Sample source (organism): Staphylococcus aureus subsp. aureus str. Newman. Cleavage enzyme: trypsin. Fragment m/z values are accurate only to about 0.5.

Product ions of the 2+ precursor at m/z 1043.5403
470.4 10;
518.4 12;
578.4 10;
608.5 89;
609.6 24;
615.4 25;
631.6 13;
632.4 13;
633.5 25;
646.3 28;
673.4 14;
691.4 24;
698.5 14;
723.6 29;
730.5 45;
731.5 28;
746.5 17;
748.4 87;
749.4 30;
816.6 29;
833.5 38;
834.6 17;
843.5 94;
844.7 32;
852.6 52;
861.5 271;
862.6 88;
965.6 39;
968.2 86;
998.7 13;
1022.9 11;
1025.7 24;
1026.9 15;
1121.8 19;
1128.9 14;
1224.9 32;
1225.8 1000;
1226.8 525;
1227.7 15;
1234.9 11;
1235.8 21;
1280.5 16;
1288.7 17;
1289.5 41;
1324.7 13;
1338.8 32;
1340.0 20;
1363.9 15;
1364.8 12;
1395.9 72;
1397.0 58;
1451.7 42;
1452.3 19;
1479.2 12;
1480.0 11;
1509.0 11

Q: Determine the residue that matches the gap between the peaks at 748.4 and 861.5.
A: The gap is 113.1, which matches leucine or isoleucine (L/I), residue mass 113.1.

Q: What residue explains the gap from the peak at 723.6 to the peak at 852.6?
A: They sit 129.0 apart, and that matches glutamate (E) (residue mass 129.0).

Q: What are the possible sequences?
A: AYLDDLGIPYIEDPNLVR(+10.01) - 0.99

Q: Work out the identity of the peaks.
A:
y5: 608.5
y6: 723.6
y7: 852.6
y8: 965.6
y10: 1225.8
y11: 1338.8
y12: 1395.9
b6: 691.4
b7: 748.4
b8: 861.5
b7-H2O: 730.5
b8-H2O: 843.5
a8: 833.5
y5 13C: 609.6
b7 13C: 749.4
b8-H2O 13C: 844.7
b8 13C: 862.6
y10 13C: 1226.8
y11 13C: 1340.0
y12 13C: 1397.0

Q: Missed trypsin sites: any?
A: Missed sites: 0.